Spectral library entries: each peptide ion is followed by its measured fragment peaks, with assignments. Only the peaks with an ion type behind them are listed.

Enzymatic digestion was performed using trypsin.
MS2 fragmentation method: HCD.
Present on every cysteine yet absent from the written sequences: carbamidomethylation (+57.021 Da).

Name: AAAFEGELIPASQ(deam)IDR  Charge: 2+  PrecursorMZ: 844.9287
120.0809 Th, 103 Imm-F
143.0814 Th, 107 b2+
169.0975 Th, 57 internal PA
175.1189 Th, 160 y1+
191.1175 Th, 44 internal AF-CO
214.1184 Th, 167 b3+
219.1127 Th, 50 internal AF
277.1180 Th, 54 internal FE
290.1473 Th, 34 y2+
300.1549 Th, 34 internal GEL
333.1916 Th, 51 a4+
348.1541 Th, 41 internal AFE
361.1862 Th, 40 b4+
403.2298 Th, 37 y3+
419.1925 Th, 28 internal AAFE
490.2292 Th, 49 b5+
619.3027 Th, 37 y5+
648.2995 Th, 31 a7+
676.2946 Th, 94 b7+
690.3411 Th, 30 y6+
770.3664 Th, 45 y7-NH3+
787.3948 Th, 999 y7+
789.3806 Th, 175 b8+
900.4792 Th, 236 y8+
902.4622 Th, 132 b9+
1013.5629 Th, 210 y9+
1142.6068 Th, 68 y10+
1199.6263 Th, 309 y11+
1328.6716 Th, 147 y12+
1475.7288 Th, 32 y13+
Probability: 95%